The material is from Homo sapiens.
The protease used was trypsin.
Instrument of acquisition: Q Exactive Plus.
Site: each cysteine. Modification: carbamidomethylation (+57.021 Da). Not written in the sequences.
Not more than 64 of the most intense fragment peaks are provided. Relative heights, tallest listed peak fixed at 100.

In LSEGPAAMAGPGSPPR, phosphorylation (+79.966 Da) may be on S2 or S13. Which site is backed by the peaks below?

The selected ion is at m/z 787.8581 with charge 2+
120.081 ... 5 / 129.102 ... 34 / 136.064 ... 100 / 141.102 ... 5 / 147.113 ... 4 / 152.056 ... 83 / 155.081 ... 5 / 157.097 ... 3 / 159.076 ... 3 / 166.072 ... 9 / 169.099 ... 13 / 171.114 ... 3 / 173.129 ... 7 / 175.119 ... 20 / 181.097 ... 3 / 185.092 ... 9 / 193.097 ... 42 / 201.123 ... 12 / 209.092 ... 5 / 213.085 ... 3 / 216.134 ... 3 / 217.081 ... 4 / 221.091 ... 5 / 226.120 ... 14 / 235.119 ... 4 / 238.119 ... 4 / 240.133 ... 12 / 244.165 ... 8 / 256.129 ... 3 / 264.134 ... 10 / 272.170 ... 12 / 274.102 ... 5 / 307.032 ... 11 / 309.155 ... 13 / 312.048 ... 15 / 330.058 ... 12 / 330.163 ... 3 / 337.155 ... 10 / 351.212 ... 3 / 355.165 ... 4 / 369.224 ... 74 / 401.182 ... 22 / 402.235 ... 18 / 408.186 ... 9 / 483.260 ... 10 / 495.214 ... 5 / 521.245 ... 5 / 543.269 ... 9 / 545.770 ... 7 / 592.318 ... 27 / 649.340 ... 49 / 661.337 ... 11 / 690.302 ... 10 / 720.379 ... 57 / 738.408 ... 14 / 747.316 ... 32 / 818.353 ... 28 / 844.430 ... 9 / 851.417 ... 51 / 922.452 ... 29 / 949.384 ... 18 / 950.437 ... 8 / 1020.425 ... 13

The ions y7 at 747.316, y8 at 818.353 and y9 at 949.384 fit S13 and not S2. The site of modification is S13; the peptide is LSEGPAAMAGPGS[+79.9663]PPR.

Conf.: 99%
Annotated peaks: 369.22 = y3, 720.38 = y8-H3PO4, 851.42 = y9-H3PO4, 649.34 = y7-H3PO4, 747.32 = y7, 922.45 = y10-H3PO4, 818.35 = y8, 592.32 = y6-H3PO4, 175.12 = y1, 949.38 = y9, 226.12 = internal GPA, 1020.43 = y10, 240.13 = internal PAA, 272.17 = y2, 201.12 = b2, 690.30 = y6, 173.13 = a2, 545.77 = y12-H3PO4 2+, 155.08 = internal GP, 274.10 = internal SEG, 217.08 = internal SE, 351.21 = y3-H2O, 330.16 = b3